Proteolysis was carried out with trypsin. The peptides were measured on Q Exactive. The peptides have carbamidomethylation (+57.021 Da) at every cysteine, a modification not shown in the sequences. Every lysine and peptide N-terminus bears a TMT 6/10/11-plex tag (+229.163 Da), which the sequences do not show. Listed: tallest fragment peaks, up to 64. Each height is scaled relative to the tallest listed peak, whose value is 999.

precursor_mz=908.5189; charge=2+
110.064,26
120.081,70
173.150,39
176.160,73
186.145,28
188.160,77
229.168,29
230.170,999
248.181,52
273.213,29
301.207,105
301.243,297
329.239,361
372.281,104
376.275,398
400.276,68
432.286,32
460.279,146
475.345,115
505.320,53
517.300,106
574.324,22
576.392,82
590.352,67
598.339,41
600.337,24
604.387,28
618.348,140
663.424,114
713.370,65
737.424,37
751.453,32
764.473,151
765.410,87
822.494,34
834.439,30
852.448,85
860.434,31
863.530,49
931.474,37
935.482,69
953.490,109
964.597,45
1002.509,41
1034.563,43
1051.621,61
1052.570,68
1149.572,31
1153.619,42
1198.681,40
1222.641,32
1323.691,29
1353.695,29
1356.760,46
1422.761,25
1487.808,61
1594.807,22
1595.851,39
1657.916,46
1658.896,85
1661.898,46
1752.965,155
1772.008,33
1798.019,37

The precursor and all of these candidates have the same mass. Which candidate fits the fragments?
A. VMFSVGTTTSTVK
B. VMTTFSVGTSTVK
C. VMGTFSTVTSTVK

Candidate C. Matched ions (b and y): 11 for A, 11 for B and 20 for C.

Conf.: almost certain, 99%
Fragment annotation: immonium F at 120.081; cleaved tag at 230.170; a1 at 301.243; b1 at 329.239; y1 at 376.275; a2 at 432.286; b2 at 460.279; y2 at 475.345; b3 at 517.300; y3 at 576.392; a4 at 590.352; b4-H2O at 600.337; b4 at 618.348; y4 at 663.424; a5 at 737.424; y5 at 764.473; b5 at 765.410; b6-H2O at 834.439; b6 at 852.448; y6 at 863.530; b7-H2O at 935.482; b7 at 953.490; y7 at 964.597; b8-H2O at 1034.563; y8 at 1051.621; b8 at 1052.570; b9 at 1153.619; y9 at 1198.681; b10-H2O at 1222.641; b11-H2O at 1323.691; y11 at 1356.760; b12-H2O at 1422.761; y12 at 1487.808